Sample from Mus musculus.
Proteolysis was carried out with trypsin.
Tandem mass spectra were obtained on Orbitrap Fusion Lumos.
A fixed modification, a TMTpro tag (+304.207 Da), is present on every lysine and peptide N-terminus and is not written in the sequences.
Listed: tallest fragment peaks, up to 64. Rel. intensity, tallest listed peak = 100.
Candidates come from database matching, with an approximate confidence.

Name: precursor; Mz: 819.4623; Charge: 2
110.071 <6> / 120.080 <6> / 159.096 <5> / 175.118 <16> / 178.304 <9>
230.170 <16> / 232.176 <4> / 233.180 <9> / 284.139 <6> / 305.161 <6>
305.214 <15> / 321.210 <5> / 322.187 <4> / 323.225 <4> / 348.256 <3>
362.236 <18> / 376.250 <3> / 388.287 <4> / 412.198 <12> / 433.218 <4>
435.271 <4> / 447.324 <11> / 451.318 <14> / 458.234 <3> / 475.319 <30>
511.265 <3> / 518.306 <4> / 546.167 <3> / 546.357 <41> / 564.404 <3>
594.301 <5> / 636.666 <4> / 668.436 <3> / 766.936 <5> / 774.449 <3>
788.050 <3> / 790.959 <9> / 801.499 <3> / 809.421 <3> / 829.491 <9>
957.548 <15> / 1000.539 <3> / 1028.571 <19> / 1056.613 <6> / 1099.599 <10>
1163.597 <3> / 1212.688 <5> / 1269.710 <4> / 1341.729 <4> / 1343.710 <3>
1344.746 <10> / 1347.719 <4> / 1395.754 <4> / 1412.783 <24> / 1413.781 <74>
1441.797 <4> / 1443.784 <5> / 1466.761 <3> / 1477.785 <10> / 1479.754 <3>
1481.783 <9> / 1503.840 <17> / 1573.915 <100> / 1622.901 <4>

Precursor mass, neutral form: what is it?
1636.910 Da, the result of (m/z minus 1.00728) times 2.

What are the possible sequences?
GIAPWQVM[+15.9949]LFR
Confidence: 0.99

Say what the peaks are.
175.12  y1
322.19  y2
435.27  y3
1163.60  y9
362.24  b1
475.32  b2
546.36  b3
829.49  b5
957.55  b6
1056.61  b7
305.16  y2-NH3
518.31  y4-CH4SO
1028.57  y8-CH4SO
1099.60  y9-CH4SO
1212.69  y10-CH4SO
447.32  a2
412.20  internal PWQ
511.27  internal PWQV
120.08  F immonium
305.21  whole tag